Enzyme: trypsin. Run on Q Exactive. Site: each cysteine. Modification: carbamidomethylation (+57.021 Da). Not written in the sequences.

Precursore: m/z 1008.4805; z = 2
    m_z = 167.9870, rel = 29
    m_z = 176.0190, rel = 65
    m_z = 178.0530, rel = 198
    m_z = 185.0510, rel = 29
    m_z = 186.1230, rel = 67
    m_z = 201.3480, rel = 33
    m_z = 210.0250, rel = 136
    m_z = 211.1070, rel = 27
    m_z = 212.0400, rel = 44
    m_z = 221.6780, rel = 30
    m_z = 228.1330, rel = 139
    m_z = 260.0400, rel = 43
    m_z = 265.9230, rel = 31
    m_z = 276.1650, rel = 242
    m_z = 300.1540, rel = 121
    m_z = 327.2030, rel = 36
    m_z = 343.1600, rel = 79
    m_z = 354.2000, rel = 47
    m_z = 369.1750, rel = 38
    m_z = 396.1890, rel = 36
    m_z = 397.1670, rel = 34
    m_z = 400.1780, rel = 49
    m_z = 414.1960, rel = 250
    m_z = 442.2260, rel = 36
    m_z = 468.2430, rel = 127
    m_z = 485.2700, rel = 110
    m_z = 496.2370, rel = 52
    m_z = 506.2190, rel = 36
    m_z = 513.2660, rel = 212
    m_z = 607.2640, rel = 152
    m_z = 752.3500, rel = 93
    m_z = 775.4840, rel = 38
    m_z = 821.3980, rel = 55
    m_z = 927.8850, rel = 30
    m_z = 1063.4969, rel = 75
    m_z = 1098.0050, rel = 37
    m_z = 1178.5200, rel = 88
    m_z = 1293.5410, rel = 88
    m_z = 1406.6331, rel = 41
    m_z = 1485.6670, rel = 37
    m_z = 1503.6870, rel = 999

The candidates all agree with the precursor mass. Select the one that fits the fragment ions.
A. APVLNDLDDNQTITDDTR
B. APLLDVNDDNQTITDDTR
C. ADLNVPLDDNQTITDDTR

C = ADLNVPLDDNQTITDDTR.

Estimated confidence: 99%
Peaks accounted for:
276.1650	y2
506.2190	y4
607.2640	y5
821.3980	y7
1063.4969	y9
1178.5200	y10
1293.5410	y11
1406.6331	y12
1503.6870	y13
752.3500	y13++
300.1540	b3
414.1960	b4
513.2660	b5
1485.6670	y13-H2O
396.1890	b4-H2O
397.1670	b4-NH3
496.2370	b5-NH3
485.2700	a5
228.1330	LN internal
327.2030	LNV internal
343.1600	DLN internal
442.2260	DLNV internal